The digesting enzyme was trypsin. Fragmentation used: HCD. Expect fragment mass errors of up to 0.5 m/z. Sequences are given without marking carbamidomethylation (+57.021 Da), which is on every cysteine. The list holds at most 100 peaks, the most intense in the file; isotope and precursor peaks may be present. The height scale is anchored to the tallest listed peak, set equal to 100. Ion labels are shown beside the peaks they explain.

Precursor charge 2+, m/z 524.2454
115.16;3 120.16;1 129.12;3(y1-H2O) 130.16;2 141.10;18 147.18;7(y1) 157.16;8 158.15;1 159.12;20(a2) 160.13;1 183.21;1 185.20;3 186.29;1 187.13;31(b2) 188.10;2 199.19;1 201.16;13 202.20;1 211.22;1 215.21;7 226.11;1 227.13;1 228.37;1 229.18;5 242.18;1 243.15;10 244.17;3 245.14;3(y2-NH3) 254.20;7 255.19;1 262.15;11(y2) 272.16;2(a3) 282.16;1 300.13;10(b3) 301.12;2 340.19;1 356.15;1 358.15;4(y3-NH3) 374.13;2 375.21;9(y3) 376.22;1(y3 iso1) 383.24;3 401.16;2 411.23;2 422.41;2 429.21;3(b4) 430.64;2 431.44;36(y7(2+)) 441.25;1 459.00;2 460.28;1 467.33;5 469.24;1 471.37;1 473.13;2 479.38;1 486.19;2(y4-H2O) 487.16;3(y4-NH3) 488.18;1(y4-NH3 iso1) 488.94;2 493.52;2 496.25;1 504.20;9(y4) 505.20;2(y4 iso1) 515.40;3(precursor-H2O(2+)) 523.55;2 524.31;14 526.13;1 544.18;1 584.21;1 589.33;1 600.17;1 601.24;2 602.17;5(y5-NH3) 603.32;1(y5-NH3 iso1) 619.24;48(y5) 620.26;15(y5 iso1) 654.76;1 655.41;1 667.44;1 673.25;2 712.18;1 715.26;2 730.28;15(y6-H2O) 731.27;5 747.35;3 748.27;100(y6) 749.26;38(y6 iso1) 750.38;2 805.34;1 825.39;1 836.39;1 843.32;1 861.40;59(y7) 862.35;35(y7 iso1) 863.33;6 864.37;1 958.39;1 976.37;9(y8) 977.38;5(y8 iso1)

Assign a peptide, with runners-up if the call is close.
* ADIEDELDK, 0.99

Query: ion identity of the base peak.
The ion y6 gives the peak at m/z 748.27; it corresponds to the last 6 residues (EDELDK), charge 1+.

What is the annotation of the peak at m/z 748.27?
At m/z 748.27: y6, corresponding to the last 6 residues (EDELDK), charge 1+.

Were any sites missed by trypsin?
Missed sites: 0.

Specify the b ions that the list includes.
b2, b3 and b4.